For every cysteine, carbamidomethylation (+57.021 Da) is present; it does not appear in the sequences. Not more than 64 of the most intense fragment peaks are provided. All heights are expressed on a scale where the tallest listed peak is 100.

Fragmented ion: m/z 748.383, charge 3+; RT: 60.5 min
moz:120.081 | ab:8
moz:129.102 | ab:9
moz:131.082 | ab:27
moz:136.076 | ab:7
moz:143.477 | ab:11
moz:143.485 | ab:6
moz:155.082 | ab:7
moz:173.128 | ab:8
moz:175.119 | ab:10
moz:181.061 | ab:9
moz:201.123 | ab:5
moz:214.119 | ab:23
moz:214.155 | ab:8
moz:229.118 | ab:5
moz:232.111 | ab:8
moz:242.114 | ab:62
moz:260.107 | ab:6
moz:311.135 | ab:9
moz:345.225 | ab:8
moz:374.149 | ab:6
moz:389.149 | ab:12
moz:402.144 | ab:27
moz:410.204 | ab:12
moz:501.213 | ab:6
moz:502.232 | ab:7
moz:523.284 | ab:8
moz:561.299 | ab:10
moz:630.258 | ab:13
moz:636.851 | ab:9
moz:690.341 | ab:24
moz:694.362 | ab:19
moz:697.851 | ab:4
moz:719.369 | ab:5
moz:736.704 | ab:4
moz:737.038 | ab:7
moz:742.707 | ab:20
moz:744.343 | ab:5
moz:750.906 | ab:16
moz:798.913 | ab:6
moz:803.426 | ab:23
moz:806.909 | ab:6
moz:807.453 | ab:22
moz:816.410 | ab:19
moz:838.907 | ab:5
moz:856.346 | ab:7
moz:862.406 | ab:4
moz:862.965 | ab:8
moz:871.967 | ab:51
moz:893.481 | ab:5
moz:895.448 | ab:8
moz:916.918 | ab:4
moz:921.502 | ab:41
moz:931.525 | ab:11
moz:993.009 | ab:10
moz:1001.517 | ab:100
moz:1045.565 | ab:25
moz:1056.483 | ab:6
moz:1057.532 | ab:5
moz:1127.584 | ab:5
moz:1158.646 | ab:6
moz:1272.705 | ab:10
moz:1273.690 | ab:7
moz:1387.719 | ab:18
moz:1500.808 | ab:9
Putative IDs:
1) [+26.0157]-SQCVELIDNINKIESEGLR (70%)
Precursor neutral mass: 2242.127 Da
Labelled peaks:
m/z 175.119: y(1)
m/z 201.123: internal VE-CO
m/z 214.119: a(2)
m/z 229.118: internal VE
m/z 232.111: internal CV-CO
m/z 242.114: b(2)
m/z 260.107: internal CV
m/z 345.225: y(3)
m/z 374.149: a(3)
m/z 389.149: internal CVE
m/z 402.144: b(3)
m/z 501.213: b(4)
m/z 502.232: internal CVEL
m/z 523.284: y(9) 2+
m/z 561.299: y(5)
m/z 630.258: b(5)
m/z 636.851: y(11) 2+
m/z 690.341: y(6)
m/z 694.362: y(12) 2+
m/z 742.707: precursor-NH3 3+
m/z 750.906: y(13) 2+
m/z 803.426: y(7)
m/z 807.453: y(14) 2+
m/z 862.965: y(15)-H2O 2+
m/z 871.967: y(15) 2+
m/z 921.502: y(16) 2+
m/z 931.525: y(8)
m/z 993.009: y(17)-NH3 2+
m/z 1001.517: y(17) 2+
m/z 1045.565: y(9)
m/z 1158.646: y(10)
m/z 1387.719: y(12)
m/z 1500.808: y(13)

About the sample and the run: This one is from Caenorhabditis elegans. The sample: treatment: BS3 cross-linking; dose: 0.5 mM BS3; extract: in-gel trypsin digest of cross-linked bands. Proteolysis was carried out with trypsin. The peptides were measured on Orbitrap Ascend.